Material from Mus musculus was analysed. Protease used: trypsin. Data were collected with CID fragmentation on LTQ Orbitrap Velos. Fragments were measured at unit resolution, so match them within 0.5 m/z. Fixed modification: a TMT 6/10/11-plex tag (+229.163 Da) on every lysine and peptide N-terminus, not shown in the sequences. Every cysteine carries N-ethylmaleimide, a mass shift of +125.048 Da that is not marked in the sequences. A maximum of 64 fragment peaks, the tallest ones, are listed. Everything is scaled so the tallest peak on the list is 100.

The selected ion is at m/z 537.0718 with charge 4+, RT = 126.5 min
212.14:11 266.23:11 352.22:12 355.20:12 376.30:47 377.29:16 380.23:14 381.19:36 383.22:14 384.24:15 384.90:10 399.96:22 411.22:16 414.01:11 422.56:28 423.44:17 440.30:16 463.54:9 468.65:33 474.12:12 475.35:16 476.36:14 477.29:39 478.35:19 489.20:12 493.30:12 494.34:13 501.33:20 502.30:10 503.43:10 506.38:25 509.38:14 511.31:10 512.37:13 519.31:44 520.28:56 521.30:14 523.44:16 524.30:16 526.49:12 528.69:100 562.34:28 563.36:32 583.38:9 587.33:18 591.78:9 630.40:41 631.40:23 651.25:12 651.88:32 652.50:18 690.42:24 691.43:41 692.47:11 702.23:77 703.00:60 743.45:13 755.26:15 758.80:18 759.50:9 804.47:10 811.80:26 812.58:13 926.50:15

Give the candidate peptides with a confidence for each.
1) SLAEITELIHTALLVHR (prob. 0.95)

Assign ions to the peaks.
{"411.22": "y3", "468.65": "y12+++", "474.12": "y8++", "501.33": "b3", "630.40": "b4", "651.88": "y11++", "690.42": "y6-H2O", "702.23": "y12++", "743.45": "b5", "755.26": "b12++", "758.80": "y13++", "811.80": "b13++"}

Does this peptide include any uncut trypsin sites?
The peptide contains none.